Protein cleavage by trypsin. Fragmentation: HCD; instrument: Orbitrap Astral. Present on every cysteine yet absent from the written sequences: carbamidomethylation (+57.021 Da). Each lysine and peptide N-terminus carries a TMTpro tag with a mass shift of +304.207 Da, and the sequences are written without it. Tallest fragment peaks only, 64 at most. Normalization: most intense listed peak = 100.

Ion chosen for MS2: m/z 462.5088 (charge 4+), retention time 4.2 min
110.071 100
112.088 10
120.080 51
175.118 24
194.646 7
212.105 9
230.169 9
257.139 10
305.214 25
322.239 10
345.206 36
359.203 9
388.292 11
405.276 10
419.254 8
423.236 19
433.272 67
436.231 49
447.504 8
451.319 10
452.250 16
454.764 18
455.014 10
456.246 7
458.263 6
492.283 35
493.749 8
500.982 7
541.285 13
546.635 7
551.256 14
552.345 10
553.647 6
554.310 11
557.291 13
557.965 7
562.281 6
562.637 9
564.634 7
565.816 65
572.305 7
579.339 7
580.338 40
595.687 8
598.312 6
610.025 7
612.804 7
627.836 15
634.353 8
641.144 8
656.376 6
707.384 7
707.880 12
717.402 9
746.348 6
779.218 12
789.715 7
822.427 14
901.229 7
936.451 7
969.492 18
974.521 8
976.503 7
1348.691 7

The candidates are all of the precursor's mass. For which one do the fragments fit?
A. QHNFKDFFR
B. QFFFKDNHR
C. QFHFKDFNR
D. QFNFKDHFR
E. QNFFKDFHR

The answer is QFHFKDFNR, option C.

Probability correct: 0.99
Identified fragments: 110.071: imm H; 112.088: imm R-NH3; 120.080: imm F; 175.118: y1; 305.214: whole tag; 359.203: b3++; 405.276: a1; 423.236: y7+++; 433.272: b1; 436.231: y3; 492.283: y5++; 551.256: y4; 552.345: a2; 565.816: y6++; 580.338: b2; 634.353: y7++; 707.880: y8++; 717.402: b3